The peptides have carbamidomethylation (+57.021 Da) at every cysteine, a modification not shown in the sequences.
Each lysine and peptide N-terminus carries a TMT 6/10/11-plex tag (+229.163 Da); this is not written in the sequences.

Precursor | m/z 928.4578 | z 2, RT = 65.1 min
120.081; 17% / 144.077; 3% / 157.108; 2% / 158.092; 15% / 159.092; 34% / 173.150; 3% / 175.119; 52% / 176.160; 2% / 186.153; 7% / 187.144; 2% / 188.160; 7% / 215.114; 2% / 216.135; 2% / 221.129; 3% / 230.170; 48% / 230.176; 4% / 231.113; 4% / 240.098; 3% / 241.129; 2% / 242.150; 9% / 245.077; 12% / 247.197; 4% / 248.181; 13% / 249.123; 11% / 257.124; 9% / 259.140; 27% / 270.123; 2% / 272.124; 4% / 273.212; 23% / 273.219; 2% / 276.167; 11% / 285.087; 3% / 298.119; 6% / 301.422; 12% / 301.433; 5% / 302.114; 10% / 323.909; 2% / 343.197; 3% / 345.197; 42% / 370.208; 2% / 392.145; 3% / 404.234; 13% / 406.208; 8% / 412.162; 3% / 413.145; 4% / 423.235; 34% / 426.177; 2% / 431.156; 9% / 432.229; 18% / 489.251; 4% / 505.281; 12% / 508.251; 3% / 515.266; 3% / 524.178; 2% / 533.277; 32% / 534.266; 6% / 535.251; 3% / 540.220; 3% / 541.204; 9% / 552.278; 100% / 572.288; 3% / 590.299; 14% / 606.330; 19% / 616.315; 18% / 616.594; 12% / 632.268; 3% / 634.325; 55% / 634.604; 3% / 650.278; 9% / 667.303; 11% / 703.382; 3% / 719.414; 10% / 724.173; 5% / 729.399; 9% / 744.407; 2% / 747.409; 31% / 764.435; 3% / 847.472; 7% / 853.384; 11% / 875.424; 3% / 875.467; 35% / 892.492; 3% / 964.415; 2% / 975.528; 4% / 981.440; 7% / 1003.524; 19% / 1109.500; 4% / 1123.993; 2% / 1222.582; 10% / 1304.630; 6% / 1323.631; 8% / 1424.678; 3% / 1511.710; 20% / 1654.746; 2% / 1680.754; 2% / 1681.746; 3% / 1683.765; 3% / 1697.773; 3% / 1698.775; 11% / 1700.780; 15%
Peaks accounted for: {"y1 +R": 175.119, "y2 +T": 276.167, "y3 +F": 423.235, "y4 +E": 552.278, "y5 +D": 667.303, "y6 +W": 853.384, "y7 +Q": 981.440, "y8 +Q": 1109.500, "y9 +L": 1222.582, "y10 +T": 1323.631, "y11 +T": 1424.678, "y12 +S": 1511.710, "b1 +D": 345.197, "b2 +S": 432.229, "b3 +T": 533.277, "b4 +T": 634.325, "b5 +L": 747.409, "b6 +Q": 875.467, "b7 +Q": 1003.524, "b9 +WD": 1304.630, "y1-18": 157.108, "y1-17": 158.092, "y2-17": 259.140, "y3-17": 406.208, "y4-18": 534.266, "y4-17": 535.251, "y5-17": 650.278, "y7-17": 964.415, "b3-18": 515.266, "b4-18": 616.315, "b5-18": 729.399, "a2": 404.234, "a3": 505.281, "a4": 606.330, "a5": 719.414, "a6": 847.472, "a7": 975.528, "int. FT-28": 221.129, "int. FT-18": 231.113, "int. LQ": 242.150, "int. DE": 245.077, "int. FT": 249.123, "int. QQ": 257.124, "int. WD": 302.114, "int. TLQ": 343.197, "int. LQQ": 370.208, "int. DEF": 392.145, "int. WDE-18": 413.145, "int. WDE": 431.156, "immonium F": 120.081, "immonium W": 159.092, "cleaved tag": 230.170}
Match: DSTTLQQWDEFTR, probability 0.99
Formula: C78[13C]4H123N20[15N]O28; Theoretical neutral mass: 1854.8951 Da; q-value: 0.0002; Neutral mass: 1854.901 Da; Order not shown by the fragments: none

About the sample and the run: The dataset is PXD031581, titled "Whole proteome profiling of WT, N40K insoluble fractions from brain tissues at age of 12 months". In terms of species, the sample is from Mus musculus. Recorded for this sample: run type: fraction series; material: hippocampus; time: 12 months of age; extract: RIPA-insoluble fraction (8 M urea, 2% SDS); tmt mix: wild type and N40K transgenic; fraction: 35. The proteins were cleaved with trypsin. Precursors were fragmented using HCD; instrument: Q Exactive HF.